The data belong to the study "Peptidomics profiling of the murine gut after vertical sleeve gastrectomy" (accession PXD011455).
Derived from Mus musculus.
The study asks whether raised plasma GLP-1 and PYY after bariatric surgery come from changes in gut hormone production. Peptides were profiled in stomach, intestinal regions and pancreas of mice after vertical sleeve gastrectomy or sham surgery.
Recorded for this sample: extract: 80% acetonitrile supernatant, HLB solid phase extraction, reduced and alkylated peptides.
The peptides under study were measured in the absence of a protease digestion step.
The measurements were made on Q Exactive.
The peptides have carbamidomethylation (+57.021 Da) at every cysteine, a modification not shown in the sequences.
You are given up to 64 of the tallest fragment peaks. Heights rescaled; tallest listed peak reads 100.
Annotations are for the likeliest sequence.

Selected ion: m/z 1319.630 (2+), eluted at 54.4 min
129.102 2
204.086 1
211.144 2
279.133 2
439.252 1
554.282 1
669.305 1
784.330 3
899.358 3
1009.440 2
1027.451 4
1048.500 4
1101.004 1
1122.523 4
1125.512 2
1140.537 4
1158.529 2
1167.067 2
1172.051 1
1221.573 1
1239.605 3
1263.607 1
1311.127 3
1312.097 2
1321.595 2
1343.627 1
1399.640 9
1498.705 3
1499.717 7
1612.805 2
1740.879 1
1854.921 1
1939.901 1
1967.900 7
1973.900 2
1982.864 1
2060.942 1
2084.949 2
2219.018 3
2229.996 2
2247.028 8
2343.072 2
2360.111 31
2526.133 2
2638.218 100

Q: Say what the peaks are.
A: 279.133 is y2, 1122.523 is y9, 1399.640 is y12, 1498.705 is y13, 1854.921 is y16, 2084.949 is y18, 211.144 is b2, 439.252 is b4, 554.282 is b5, 669.305 is b6, 784.330 is b7, 899.358 is b8, 1027.451 is b9, 1140.537 is b10, 1239.605 is b11, 2247.028 is b20, 2360.111 is b21, 1009.440 is b9-H2O, 2229.996 is b20-NH3, 2343.072 is b21-NH3, 1172.051 is b21-NH3²⁺, 2219.018 is a20, 2638.218 is precursor

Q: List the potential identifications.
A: LPLDDDDDKIVGGYTCQRNALPY
Confidence: 99%
Alternatives: none